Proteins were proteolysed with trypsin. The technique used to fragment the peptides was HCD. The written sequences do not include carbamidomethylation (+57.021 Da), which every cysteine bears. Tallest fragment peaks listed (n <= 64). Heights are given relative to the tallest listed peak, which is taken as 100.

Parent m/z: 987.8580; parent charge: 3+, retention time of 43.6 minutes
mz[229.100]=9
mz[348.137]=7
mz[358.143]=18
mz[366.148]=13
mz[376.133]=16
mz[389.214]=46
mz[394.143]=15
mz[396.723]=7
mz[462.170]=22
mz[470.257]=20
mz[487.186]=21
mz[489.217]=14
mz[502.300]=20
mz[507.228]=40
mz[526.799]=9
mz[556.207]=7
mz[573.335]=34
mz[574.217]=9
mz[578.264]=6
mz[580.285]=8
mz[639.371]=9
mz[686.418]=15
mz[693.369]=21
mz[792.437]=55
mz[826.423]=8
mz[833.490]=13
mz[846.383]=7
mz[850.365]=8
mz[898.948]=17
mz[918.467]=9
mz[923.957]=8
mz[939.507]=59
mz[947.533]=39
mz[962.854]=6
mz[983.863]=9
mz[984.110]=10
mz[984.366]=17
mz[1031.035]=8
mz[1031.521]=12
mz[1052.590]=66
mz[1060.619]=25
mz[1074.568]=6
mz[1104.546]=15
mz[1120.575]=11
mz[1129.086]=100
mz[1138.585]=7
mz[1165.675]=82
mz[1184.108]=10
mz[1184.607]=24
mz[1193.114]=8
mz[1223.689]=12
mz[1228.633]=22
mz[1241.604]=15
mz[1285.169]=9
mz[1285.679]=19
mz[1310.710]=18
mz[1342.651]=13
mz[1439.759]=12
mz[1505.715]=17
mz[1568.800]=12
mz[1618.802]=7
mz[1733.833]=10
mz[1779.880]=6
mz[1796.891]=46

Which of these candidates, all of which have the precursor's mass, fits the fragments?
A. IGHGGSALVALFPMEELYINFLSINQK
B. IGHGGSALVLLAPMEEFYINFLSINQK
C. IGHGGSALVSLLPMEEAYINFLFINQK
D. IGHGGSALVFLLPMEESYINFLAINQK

Option: D; peptide: IGHGGSALVFLLPMEESYINFLAINQK. The b and y ion matches total 6 for A, 6 for B, 6 for C and 24 for D.

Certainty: 99%
Fragment assignments:
ion	m/z
internal PM	229.10
internal PME	358.14
y3	389.21
b9++	396.72
b10++	470.26
internal PMEE	487.19
y4	502.30
b11++	526.80
y5	573.34
internal PMEES	574.22
b7	580.29
y6	686.42
b8	693.37
b9	792.44
b16++	826.42
y7	833.49
y15++	898.95
b10	939.51
y8	947.53
b11	1052.59
y9	1060.62
b21++	1138.59
b12	1165.68
y10	1223.69
y11	1310.71
y12	1439.76
y13	1568.80
y15-NH3	1779.88
y15	1796.89